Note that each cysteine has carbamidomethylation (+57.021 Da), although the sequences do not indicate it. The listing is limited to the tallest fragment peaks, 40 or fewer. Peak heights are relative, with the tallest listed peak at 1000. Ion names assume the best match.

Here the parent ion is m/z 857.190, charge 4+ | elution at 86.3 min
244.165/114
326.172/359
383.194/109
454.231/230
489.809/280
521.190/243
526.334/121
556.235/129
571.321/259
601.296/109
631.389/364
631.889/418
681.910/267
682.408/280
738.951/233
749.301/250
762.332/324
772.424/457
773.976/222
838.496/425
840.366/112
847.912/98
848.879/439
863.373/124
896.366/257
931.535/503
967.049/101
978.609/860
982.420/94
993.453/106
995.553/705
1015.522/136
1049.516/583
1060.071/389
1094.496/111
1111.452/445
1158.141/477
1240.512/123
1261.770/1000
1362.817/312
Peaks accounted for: 244.17 = y2+, 326.17 = PVE internal, 383.19 = PVEG internal, 454.23 = PVEGA internal, 489.81 = y9++, 521.19 = EFDE internal, 526.33 = y5+, 631.39 = y12++, 631.89 = y12++ isotope, 681.91 = y13++, 682.41 = y13++ isotope, 749.30 = b6+, 772.42 = y23+++, 773.98 = y15++, 838.50 = y16++, 896.37 = b7+, 931.54 = y18++, 967.05 = y19++, 978.61 = y9+, 995.55 = y20++, 1060.07 = y21++, 1111.45 = b10+, 1158.14 = y23++, 1261.77 = y12+, 1362.82 = y13+
First choice: VEFDEEFSGAPVEGAGEEALTPSVPINKGPKPK, highly likely
Theoretical neutral mass: 3424.7038 Da; Share of listed intensity explained: 76%; Order taken from the database: V1-E6, S8-A10, P11-V12, G16-E17, A19-L20, P22-V24, P25-K28, G29-K31, P32-K33

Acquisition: Organism: Homo sapiens. Recorded for this sample: treatment: SP1 motif DNA; method: label-free; reduction/alkylation: TCEP and MMTS. Cleavage enzyme: trypsin. Note that fragmentation was by HCD.